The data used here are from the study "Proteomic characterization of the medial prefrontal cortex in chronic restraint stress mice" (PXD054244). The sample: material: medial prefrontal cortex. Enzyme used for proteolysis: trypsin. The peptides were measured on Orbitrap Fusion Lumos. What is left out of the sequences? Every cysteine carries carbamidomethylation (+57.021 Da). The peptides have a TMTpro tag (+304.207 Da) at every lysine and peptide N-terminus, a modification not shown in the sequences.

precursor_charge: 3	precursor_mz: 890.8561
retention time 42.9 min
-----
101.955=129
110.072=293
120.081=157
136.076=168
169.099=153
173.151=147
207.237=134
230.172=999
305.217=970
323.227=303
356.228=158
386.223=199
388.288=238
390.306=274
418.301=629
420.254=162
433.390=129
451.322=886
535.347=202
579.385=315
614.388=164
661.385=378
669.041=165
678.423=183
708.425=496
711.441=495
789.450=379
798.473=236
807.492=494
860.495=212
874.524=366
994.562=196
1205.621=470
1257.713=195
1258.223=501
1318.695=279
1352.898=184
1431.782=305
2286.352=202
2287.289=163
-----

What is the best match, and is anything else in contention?
LNEQASEEILKVEQK
Match probability: 0.99

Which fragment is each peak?
intact tag at 305.217; a(1) at 390.306; b(1) at 418.301; y(1) at 451.322; y(2) at 579.385; b(3) at 661.385; y(3) at 708.425; b(4) at 789.450; y(4) at 807.492; b(5) at 860.495; b(8) at 1205.621; b(9) at 1318.695; y(6) at 1352.898; b(10) at 1431.782